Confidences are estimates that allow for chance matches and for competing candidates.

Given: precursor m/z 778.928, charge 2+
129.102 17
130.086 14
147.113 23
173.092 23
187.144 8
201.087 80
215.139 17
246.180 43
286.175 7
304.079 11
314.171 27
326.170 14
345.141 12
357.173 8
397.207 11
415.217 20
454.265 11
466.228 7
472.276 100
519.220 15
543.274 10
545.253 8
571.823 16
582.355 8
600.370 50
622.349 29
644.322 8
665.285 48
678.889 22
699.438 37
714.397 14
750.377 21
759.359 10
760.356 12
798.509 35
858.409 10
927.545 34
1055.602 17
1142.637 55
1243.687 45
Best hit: AEITSQEVVKPEVK
How sure: near certain
Molecular formula: C68H117N17O24 | Calculated mass: 1555.8457 Da | Bond coverage: 11 of 13 | Precursor neutral mass: 1555.841 Da | Stretches of unproven order: A1-E2, P11-E12
Annotated peaks: 129.102 is y1-H2O | 130.086 is y1-NH3 | 147.113 is y1 | 173.092 is a2 | 187.144 is int. IT-CO | 201.087 is b2 | 215.139 is int. IT | 246.180 is y2 | 286.175 is a3 | 314.171 is b3 | 326.170 is int. PEV | 345.141 is int. SQE | 357.173 is int. QEV | 397.207 is b4-H2O | 415.217 is b4 | 454.265 is y4-H2O | 472.276 is y4 | 571.823 is y10 2+ | 582.355 is y5-H2O | 600.370 is y5 | 622.349 is y11 2+ | 678.889 is y12 2+ | 699.438 is y6 | 759.359 is b7 | 798.509 is y7 | 858.409 is b8 | 927.545 is y8 | 1055.602 is y9 | 1142.637 is y10 | 1243.687 is y11

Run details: The sample derives from Maribacter sp. MAR_2009_72. The enzyme used for digestion was trypsin. The fragmentation method was HCD, and the measurements were made on Q Exactive HF.